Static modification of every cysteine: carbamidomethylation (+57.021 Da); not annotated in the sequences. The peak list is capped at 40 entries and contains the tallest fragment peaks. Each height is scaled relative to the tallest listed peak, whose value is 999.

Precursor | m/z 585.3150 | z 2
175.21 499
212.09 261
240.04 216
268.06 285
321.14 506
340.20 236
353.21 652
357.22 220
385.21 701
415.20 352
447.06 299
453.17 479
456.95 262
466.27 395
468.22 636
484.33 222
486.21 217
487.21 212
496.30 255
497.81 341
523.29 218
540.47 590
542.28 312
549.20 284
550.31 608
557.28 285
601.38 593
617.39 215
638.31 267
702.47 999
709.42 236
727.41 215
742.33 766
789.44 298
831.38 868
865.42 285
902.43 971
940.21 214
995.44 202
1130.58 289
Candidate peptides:
1) APVAETSEPLR (confidence 99%)
Chemical formula: C50H84N14O18
Calculated monoisotopic mass: 1168.6088 Da
Precursor error: +5.7 ppm
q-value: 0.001
Precursor neutral mass: 1168.615 Da
Assignments: 175.21 y1 | 385.21 y3 | 601.38 y5 | 702.47 y6 | 831.38 y7 | 902.43 y8 | 268.06 b3 | 468.22 b5 | 995.44 b10 | 496.30 y4-H2O | 321.14 b4-H2O | 638.31 b7-H2O | 240.04 a3

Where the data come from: Sample organism: Leishmania donovani. The digestion used trypsin. Instrument = LTQ Orbitrap Velos. Expect fragment mass errors of up to 0.5 m/z.